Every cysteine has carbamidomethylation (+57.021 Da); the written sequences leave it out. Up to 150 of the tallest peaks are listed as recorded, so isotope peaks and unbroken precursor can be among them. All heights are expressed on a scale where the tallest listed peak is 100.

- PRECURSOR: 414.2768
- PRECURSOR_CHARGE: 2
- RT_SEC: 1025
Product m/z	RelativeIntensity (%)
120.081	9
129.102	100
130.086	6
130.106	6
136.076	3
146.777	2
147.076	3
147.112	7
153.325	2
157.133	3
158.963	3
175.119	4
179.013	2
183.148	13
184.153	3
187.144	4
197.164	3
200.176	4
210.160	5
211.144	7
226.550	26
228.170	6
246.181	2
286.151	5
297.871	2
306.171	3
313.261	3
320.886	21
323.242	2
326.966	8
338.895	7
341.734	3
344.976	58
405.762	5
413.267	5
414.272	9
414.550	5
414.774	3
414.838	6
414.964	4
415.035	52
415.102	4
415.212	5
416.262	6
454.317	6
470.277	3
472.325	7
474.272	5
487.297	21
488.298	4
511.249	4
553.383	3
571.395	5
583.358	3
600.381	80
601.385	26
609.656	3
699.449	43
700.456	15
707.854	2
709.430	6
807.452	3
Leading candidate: KVLALRQ
Confidence: secure
Modifications: none; Formula: C37H70N12O9; Calculated mass: 826.5389 Da; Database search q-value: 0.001; Source protein: Uncharacterized protein (FOMPIDRAFT_1022608, S8FNY3)
Fragment assignments:
- 147.076: y1
- 200.176: a2
- 210.160: b2-H2O
- 211.144: b2-NH3
- 228.170: b2
- 286.151: y2-NH3
- 313.261: a3
- 323.242: b3-H2O
- 405.762: prec-NH3++
- 416.262: y3
- 487.297: y4
- 488.298: y4 iso1
- 583.358: y5-NH3
- 600.381: y5
- 601.385: y5 iso1
- 699.449: y6
- 700.456: y6 iso1

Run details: Source organism: Fomitopsis pinicola. The digesting enzyme was trypsin. Instrument of acquisition: Orbitrap Exploris 480.